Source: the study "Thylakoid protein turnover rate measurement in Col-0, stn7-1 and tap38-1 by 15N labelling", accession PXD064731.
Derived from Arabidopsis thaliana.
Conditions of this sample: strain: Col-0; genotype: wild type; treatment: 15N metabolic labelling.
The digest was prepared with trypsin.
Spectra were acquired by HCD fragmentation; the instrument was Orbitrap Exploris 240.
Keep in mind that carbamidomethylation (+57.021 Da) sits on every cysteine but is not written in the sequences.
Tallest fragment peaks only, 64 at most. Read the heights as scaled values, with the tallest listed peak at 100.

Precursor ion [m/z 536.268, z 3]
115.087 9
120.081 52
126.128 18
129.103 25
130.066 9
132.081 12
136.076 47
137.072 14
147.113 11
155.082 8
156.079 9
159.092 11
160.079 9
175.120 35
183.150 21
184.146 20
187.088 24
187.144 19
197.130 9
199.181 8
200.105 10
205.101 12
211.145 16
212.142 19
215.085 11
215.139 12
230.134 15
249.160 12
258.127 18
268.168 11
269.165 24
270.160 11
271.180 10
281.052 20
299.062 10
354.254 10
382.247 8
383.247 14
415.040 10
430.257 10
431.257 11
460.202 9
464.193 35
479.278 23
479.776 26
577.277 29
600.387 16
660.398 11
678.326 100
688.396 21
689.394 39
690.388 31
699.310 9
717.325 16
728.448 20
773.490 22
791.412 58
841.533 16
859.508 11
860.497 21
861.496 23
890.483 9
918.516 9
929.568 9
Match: AWTTQEVITLCER - 0.99
Formula: C69H111N19O23S
Share of listed intensity explained: 28%
Bonds covered: 7 of 12
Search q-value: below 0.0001
Stretches of unproven order: A1-W2, T3-E6, C11-E12
Peak assignments:
159.092 → imm W
175.120 → y1
230.134 → a2
258.127 → b2
464.193 → y3
577.277 → y4
678.326 → y5
699.310 → b6-H2O
717.325 → b6
791.412 → y6
890.483 → y7